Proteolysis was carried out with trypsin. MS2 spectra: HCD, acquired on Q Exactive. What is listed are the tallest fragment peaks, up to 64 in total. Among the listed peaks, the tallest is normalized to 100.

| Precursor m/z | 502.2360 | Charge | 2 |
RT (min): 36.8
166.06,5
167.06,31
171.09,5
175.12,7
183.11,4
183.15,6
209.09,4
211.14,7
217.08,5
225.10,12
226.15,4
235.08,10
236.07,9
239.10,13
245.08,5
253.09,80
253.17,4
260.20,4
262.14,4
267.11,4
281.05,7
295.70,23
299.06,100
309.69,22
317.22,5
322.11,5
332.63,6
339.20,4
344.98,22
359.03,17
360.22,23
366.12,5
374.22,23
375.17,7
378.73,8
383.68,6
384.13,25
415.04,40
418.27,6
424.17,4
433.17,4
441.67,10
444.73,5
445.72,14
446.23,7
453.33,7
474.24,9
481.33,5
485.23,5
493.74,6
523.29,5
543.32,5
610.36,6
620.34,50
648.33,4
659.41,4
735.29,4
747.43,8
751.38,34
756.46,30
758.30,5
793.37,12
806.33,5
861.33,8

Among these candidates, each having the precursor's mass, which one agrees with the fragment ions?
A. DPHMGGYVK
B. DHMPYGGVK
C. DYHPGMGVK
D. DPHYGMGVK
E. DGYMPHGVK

DHMPYGGVK, option B.

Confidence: 99%
Labelled peaks: 253.09 -> b2, 620.34 -> y6, 751.38 -> y7, 384.13 -> b3, 360.22 -> y4, 225.10 -> a2, 235.08 -> b2-H2O, 474.24 -> int(PYGGV), 375.17 -> int(PYGG), 366.12 -> b3-H2O, 523.29 -> y5, 444.73 -> y8 2+, 758.30 -> b7